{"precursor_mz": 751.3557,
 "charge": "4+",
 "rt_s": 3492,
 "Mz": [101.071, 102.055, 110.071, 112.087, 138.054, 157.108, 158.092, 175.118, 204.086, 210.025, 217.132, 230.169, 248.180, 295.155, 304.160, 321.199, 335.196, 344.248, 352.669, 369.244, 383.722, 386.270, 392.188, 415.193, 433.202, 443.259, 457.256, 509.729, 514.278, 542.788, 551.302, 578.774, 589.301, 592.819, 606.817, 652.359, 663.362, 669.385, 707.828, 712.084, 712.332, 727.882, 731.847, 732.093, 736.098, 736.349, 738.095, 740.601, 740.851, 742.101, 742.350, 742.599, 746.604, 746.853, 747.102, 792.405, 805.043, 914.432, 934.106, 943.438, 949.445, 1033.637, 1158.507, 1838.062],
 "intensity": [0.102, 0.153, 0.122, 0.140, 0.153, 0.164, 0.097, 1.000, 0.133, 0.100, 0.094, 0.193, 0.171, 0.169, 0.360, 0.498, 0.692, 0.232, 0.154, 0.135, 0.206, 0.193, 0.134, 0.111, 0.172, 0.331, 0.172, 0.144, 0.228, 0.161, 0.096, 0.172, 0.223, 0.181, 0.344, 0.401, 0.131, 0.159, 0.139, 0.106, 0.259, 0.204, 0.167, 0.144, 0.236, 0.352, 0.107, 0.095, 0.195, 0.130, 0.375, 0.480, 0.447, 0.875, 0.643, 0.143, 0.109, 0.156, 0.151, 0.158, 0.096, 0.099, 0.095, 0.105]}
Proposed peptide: [TMT6plex]-RPGEPFNGQLEEEDR[Deamidated]GQEDREER
P(correct): 0.85
Also possible: [TMT6plex]-RPGEPFNGQLEEEDRGQ[Deamidated]EDREER (0.05)
The site of the modification is ambiguous.
Modifications: a TMT 6/10/11-plex tag on the N-terminus and citrullination on R15
Elemental formula: C120[13C]4H193N38[15N]O48
Calculated mass: 3001.3965 Da
Error: -0.9 ppm
Matched intensity: 56%
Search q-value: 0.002
Protein: Thrombospondin type-1 domain-containing protein 4 (Thsd4, Q3UTY6)
Residues: 542-564
Precursor neutral mass: 3001.394 Da
Interpreted peaks (top candidate): 175.118 -> y(1); 304.160 -> y(2); 433.202 -> y(3); 589.301 -> y(4); 295.155 -> y(4)++; 352.669 -> y(5)++; 509.729 -> y(8)++; 386.270 -> b(1); 669.385 -> b(4); 335.196 -> b(4)++; 383.722 -> b(5)++; 457.256 -> b(6)++; 514.278 -> b(7)++; 542.788 -> b(8)++; 606.817 -> b(9)++; 663.362 -> b(10)++; 727.882 -> b(11)++; 792.405 -> b(12)++; 914.432 -> b(14)++; 943.438 -> b(22)+++; 157.108 -> y(1)-H2O; 158.092 -> y(1)-NH3; 415.193 -> y(3)-H2O; 1158.507 -> y(9)-NH3; 652.359 -> b(4)-NH3; 746.853 -> prec-H2O++++; 747.102 -> prec-NH3++++; 101.071 -> imm Q; 102.055 -> imm E; 112.087 -> imm R-NH3; 230.169 -> tag ion

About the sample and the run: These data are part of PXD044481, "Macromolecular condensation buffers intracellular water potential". Organism(s): Mus musculus. For digestion, trypsin was used. Peptides were fragmented with HCD and the spectra were recorded on Q Exactive.